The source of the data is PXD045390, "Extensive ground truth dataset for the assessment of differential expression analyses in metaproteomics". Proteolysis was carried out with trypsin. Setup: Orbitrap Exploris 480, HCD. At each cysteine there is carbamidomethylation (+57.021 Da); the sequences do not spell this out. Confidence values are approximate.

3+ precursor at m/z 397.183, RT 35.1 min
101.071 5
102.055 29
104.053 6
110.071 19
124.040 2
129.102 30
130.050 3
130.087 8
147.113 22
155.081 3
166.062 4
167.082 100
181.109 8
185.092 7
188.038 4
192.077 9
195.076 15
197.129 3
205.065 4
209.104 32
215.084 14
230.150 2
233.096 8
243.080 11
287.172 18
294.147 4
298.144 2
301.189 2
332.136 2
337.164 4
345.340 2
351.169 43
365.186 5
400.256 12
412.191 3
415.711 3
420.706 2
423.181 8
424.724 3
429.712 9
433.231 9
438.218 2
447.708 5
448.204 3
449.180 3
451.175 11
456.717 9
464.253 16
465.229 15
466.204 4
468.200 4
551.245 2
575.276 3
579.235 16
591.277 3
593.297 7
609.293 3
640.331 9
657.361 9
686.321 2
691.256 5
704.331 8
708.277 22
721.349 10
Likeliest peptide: EMAHQELGM[Oxidation]K (very strong)
Elemental formula: C48H80N14O17S2 | Calculated mass: 1188.5267 Da | Backbone bonds with an ion: 8 of 9 | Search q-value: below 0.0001 | Measured neutral mass: 1188.527 Da
Interpreted peaks: 101.07 -> Q immonium; 102.06 -> a1+; 104.05 -> M immonium; 110.07 -> H immonium; 129.10 -> y1-H2O+; 130.09 -> y1-NH3+; 147.11 -> y1+; 181.11 -> int(AH-CO); 205.07 -> int(GM[Oxidation]); 209.10 -> int(AH); 230.15 -> y2-CH4SO+; 233.10 -> a2+; 243.08 -> b2-H2O+; 287.17 -> y3-CH4SO+; 294.15 -> y2+; 337.16 -> int(AHQ); 351.17 -> y3+; 400.26 -> y4-CH4SO+; 420.71 -> y7-H2O++; 429.71 -> y7++; 433.23 -> y8-CH4SO++; 451.18 -> b4-H2O+; 456.72 -> y8-NH3++; 464.25 -> y4+; 465.23 -> y8++; 466.20 -> int(AHQE); 468.20 -> int(MAHQ); 579.24 -> b5-H2O+; 593.30 -> y5+; 704.33 -> y6-NH3+; 708.28 -> b6-H2O+; 721.35 -> y6+